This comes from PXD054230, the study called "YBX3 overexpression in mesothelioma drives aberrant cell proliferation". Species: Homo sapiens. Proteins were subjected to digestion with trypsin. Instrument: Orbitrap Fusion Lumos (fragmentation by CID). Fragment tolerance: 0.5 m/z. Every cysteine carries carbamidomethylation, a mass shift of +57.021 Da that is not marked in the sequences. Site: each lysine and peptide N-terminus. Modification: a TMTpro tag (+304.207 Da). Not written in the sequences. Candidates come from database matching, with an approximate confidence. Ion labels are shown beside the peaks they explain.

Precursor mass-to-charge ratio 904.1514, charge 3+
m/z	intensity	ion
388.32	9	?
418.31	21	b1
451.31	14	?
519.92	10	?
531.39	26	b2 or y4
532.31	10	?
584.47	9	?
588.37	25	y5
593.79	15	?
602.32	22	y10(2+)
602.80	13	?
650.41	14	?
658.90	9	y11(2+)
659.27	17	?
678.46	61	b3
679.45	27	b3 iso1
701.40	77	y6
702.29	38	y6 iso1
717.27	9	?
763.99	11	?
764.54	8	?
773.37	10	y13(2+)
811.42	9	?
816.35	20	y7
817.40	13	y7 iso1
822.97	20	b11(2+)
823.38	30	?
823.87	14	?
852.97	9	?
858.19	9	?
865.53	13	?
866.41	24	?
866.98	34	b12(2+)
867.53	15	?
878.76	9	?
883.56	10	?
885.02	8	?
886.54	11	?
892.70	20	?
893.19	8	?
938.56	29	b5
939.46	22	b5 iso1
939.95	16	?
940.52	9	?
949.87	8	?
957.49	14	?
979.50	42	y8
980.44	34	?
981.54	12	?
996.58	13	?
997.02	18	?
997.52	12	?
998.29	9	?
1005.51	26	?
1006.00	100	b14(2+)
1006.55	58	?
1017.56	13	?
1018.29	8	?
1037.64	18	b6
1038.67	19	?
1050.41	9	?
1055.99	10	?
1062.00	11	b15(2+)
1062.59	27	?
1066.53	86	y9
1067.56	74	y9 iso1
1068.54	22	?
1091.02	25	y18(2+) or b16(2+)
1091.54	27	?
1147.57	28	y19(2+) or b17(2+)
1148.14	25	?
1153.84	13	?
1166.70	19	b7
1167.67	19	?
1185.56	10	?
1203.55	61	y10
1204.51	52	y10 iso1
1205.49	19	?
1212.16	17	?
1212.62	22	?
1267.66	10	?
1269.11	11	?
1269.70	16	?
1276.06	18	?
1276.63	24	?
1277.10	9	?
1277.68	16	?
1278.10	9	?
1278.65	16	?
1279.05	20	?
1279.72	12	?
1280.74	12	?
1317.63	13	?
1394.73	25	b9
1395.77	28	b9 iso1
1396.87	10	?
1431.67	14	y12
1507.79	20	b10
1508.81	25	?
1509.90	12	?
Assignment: LIFPYVELDLHSYDLGIENR [0.99]
Theoretical neutral mass: 2709.4339 Da | Intensity explained: 50% | Bond coverage: 13 of 19 | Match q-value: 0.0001 | Protein: Isocitrate dehydrogenase [NADP] cytoplasmic (IDH1, O75874) | Protein positions: 30-49 | Precursor neutral mass: 2709.432 Da